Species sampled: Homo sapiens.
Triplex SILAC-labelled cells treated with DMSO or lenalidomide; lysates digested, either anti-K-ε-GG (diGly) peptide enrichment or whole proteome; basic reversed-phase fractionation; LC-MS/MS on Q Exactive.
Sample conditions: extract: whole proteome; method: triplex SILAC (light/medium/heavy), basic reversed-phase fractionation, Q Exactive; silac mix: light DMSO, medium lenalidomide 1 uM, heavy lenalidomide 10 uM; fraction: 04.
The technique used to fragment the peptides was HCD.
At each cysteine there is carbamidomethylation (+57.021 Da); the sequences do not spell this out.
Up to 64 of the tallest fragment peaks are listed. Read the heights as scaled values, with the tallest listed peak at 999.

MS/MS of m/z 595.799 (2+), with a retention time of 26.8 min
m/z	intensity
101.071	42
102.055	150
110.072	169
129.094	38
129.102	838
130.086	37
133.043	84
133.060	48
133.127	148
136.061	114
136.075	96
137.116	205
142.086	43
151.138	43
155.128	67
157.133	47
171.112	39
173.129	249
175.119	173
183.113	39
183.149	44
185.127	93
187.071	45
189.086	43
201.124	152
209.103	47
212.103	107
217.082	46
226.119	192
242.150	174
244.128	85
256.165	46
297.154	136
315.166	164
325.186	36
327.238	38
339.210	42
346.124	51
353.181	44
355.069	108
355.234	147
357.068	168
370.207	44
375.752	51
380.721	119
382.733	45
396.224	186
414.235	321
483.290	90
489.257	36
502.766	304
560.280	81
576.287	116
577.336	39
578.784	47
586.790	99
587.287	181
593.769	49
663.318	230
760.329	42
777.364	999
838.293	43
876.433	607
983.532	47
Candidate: ADKVNSSWQR, probability 99%
Modifications: none; Calculated monoisotopic mass: 1189.5840 Da; Intensity explained: 46%; Organism: Homo sapiens; Order not shown by the fragments: W8-Q9
What each peak is: [(777.364, "y6"), (876.433, "y7"), (414.235, "b4"), (502.766, "y8^2"), (663.318, "y5"), (396.224, "b4-18"), (587.287, "p-17^2"), (175.119, "y1"), (315.166, "b3"), (297.154, "b3-18"), (576.287, "y4"), (586.790, "p-18^2"), (244.128, "internal DK"), (560.280, "y9^2"), (187.071, "b2"), (760.329, "y6-17"), (101.071, "Q immonium"), (489.257, "y3")]